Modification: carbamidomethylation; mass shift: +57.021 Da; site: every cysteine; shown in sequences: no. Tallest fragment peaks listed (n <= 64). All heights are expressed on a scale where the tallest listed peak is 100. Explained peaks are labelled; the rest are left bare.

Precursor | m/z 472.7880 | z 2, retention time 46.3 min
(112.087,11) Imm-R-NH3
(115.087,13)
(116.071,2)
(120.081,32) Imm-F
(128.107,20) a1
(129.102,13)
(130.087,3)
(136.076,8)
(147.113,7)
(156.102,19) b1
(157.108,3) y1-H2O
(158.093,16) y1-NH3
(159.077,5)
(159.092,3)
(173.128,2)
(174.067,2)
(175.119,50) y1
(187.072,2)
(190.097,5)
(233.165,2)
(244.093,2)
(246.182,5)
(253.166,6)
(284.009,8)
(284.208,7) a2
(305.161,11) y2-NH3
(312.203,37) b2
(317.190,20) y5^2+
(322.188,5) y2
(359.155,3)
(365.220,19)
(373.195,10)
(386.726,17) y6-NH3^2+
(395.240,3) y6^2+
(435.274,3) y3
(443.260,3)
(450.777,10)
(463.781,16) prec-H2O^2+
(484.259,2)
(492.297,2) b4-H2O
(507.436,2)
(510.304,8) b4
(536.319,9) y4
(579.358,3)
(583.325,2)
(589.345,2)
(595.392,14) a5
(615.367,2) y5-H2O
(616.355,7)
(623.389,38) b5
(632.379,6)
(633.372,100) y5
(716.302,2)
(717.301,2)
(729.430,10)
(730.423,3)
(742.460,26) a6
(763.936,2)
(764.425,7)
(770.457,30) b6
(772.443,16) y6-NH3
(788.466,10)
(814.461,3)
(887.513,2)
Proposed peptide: (+42.01)-LRPTLFR (99%)
Modified residues: acetylation on the N-terminus
Molecular formula: C44H73N13O10
Mass error: +1.2 ppm
Explained intensity: 72%
Backbone bonds with an ion: 6 of 6
Measured neutral mass: 943.561 Da
Order taken from the database: none

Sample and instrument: The sample originates from Homo sapiens. Protease for the digest: trypsin. Fragment ions were generated by HCD.